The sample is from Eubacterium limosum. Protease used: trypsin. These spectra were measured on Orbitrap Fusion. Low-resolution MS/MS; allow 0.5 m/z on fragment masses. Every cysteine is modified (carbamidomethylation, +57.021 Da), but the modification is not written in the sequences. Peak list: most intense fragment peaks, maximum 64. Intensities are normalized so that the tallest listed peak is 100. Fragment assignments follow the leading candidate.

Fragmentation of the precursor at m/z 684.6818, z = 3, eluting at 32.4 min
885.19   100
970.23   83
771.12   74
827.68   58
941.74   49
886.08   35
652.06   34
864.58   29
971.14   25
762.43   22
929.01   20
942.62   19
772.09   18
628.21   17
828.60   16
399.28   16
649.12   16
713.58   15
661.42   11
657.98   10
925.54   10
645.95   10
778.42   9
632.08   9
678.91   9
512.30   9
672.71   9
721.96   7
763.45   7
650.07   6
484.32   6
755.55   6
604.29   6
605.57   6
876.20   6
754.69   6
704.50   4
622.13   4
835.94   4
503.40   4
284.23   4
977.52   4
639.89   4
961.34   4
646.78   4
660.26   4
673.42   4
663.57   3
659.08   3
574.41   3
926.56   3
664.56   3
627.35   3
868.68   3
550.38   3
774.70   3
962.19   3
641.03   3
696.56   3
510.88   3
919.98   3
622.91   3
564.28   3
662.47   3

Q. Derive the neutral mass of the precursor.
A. That works out to 2051.024 Da: (m/z − 1.00728) × 3.

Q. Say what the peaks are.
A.
503.40: y5
574.41: y6
661.42: y7
762.43: y8
925.54: y9
605.57: y11^2
649.12: y12^2
713.58: y13^2
771.12: y14^2
827.68: y15^2
885.19: y16^2
941.74: y17^2
628.21: y17^3
970.23: y18^2
284.23: b3
399.28: b4
512.30: b5
627.35: b6
564.28: b10^2
645.95: b11^2
696.56: b12^2
678.91: precursor-18^3
662.47: y7 iso1
763.45: y8 iso1
926.56: y9 iso1

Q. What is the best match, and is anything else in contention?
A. LGLDIDESHFYTSALATAK
Conf.: 99%
Lower-ranked matches: nothing close

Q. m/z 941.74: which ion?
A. Assignment for m/z 941.74: y17^2, i.e. the last 17 residues (LDIDESHFYTSALATAK), charge 2+.

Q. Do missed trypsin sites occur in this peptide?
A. Missed cleavages: none.